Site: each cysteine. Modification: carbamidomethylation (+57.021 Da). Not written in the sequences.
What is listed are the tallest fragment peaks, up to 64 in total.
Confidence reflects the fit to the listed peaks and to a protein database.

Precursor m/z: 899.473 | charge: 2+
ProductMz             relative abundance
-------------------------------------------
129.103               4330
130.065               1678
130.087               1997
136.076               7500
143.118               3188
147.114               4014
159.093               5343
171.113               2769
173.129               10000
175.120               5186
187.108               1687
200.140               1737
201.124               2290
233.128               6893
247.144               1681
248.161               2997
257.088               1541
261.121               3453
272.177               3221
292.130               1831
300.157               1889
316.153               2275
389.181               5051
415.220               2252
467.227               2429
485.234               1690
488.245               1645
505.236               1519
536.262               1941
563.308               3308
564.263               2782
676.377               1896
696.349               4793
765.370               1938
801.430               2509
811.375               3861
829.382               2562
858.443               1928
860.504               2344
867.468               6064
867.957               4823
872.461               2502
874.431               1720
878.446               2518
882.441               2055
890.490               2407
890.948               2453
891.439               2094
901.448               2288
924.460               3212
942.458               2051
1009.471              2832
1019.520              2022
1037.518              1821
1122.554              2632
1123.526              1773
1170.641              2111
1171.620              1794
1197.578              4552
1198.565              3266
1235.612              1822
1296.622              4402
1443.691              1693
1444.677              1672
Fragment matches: y1+ +K at 147.114, y2+ +T at 248.161, y5+ +SDL at 563.308, y6+ +L at 676.377, y8+ +AL at 860.504, b3+ +(+27.99)-NGG at 257.088, b6+ +LGH at 564.263, b10+ at 1009.471, b10++ at 505.236, b11+ +L at 1122.554, b12+ +L at 1235.612, y1-H2O+ at 129.103, y1-NH3+ at 130.087, b12-CH4SO+ at 1171.620, a6+ at 536.262, p-CH4SO++ at 867.468, p-NH3++ at 890.948
Hits:
1. (+27.99)-NGGLGHM(+15.99)NIALLSDLTK - likely, 80%
2. another sequence or form - long shot, 20%
Measured neutral mass: 1796.931 Da

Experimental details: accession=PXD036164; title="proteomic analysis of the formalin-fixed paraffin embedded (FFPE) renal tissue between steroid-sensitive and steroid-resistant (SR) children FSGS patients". Sample organism: Homo sapiens. Recorded for this sample: material: kidney biopsy, formalin-fixed paraffin-embedded; clinical group: focal segmental glomerulosclerosis (children). Digestion of the proteins employed trypsin. Peptides were fragmented with HCD and the spectra were recorded on Q Exactive HF.